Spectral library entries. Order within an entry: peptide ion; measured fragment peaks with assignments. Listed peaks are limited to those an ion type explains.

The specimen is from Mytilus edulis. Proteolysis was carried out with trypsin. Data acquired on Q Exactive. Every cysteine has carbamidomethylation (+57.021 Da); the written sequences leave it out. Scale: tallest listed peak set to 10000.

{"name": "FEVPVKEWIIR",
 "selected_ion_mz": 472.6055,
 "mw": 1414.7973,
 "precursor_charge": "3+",
 "mz_array": [102.055, 120.080, 159.090, 169.133, 175.118, 197.128, 201.123, 229.117, 249.122, 277.118, 288.201, 401.286, 520.816, 587.363, 716.409, 844.500, 943.563, 1040.623],
 "intensity_array": [422, 10000, 399, 2632, 2323, 1201, 778, 376, 4414, 2554, 557, 456, 2537, 2058, 3098, 4446, 1373, 552],
 "annotation": ["imm E", "imm F", "imm W", "internal VP-CO", "y1", "internal VP", "internal EV-CO", "internal EV", "a2", "b2", "y2", "y3", "y8++", "y4", "y5", "y6", "y7", "y8"]}
Confidence: 99%

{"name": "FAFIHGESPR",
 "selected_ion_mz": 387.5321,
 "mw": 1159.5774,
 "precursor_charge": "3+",
 "mz_array": [84.044, 86.096, 102.054, 110.071, 112.087, 120.080, 158.092, 159.076, 175.118, 187.070, 191.117, 195.087, 219.112, 223.154, 251.149, 255.144, 272.171, 341.665, 359.202, 398.211, 471.740, 488.242, 507.257, 545.265, 665.297, 682.322, 795.406],
 "intensity_array": [367, 2576, 204, 2739, 145, 10000, 207, 191, 1013, 289, 1429, 243, 786, 188, 299, 303, 154, 3083, 561, 448, 192, 277, 244, 2959, 148, 1948, 294],
 "annotation": ["imm E-H2O", "imm L/I", "imm E", "imm H", "imm R-NH3", "imm F", "y1-NH3", "internal GE-CO", "y1", "internal GE", "a2", "internal HG", "b2", "internal IH-CO", "internal IH", "y2-NH3", "y2", "y6++", "y3", "y7++", "y8++", "y4", "y9++", "y5", "y6-NH3", "y6", "y7"]}
Confidence: 99%

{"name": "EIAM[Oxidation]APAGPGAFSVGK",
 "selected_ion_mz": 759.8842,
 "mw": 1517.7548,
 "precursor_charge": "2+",
 "mz_array": [120.080, 129.102, 130.086, 147.112, 155.081, 186.123, 191.084, 204.133, 215.138, 219.079, 225.121, 226.117, 243.134, 244.129, 290.116, 296.160, 303.202, 314.170, 373.187, 390.233, 443.192, 451.228, 461.205, 494.267, 529.780, 537.298, 762.414, 819.431, 890.470, 987.523, 1058.558],
 "intensity_array": [1829, 3198, 1094, 1153, 579, 492, 397, 1149, 3108, 3225, 354, 1060, 1128, 426, 988, 2385, 411, 1344, 372, 948, 2394, 549, 373, 844, 340, 1759, 2167, 3142, 1439, 10000, 2418],
 "annotation": ["imm F", "y1-H2O", "y1-NH3", "y1", "internal GP", "y2-H2O", "internal AM[Oxidation]-CO", "y2", "a2", "internal AM[Oxidation]", "b2-H2O", "internal PAG", "b2", "internal SVG", "internal AM[Oxidation]A", "b3-H2O", "y3", "b3", "internal PGAF", "y4", "b4-H2O", "internal PAGPGA", "b4", "y11++", "y12++", "y5", "y8", "y9", "y10", "y11", "y12"]}
Confidence: 99%